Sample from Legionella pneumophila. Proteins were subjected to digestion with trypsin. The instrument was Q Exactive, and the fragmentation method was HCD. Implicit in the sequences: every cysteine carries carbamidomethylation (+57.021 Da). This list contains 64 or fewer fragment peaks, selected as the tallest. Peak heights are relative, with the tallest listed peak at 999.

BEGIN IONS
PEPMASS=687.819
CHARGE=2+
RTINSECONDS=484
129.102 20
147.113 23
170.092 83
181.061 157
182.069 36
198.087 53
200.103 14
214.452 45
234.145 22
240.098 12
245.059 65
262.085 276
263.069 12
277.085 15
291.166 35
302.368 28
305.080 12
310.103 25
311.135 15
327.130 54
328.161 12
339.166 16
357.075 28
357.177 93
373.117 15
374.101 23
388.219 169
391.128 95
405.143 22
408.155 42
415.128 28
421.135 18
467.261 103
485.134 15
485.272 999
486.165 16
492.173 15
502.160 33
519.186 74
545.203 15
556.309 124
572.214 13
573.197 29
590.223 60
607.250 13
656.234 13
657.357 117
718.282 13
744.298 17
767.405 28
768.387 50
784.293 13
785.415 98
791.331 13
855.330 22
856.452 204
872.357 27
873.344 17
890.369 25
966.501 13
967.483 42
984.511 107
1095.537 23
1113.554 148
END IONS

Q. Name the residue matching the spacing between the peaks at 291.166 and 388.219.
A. The residue matching the gap of 97.053 is proline (P), residue mass 97.053.

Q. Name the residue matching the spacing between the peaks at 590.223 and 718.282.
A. The peaks are 128.059 apart, matching glutamine (Q) with residue mass 128.059.

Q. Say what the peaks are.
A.
  129.102 y1-H2O+
  147.113 y1+
  198.087 b2-CH4SO+
  200.103 internal QA
  234.145 y2+
  245.059 b2-NH3+
  262.085 b2+
  277.085 internal M(+15.99)E
  291.166 y3+
  327.130 b3-CH4SO+
  328.161 internal QAQ
  339.166 internal PPGS
  373.117 b3-H2O+
  374.101 b3-NH3+
  388.219 y4+
  391.128 b3+
  405.143 internal M(+15.99)EQ
  467.261 y5-H2O+
  485.272 y5+
  502.160 b4-NH3+
  519.186 b4+
  556.309 y6+
  572.214 b5-H2O+
  573.197 b5-NH3+
  590.223 b5+
  657.357 y7+
  718.282 b6+
  767.405 y8-H2O+
  768.387 y8-NH3+
  785.415 y8+
  856.452 y9+
  872.357 b8-H2O+
  873.344 b8-NH3+
  890.369 b8+
  966.501 y10-H2O+
  967.483 y10-NH3+
  984.511 y10+
  1095.537 y11-H2O+
  1113.554 y11+

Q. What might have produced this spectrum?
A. NM(+15.99)EQAQTAPPGSK
Confidence: 99%

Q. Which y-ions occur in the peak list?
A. y1, y2, y3, y4, y5, y6, y7, y8, y9, y10 and y11.

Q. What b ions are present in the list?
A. b2, b3, b4, b5, b6 and b8.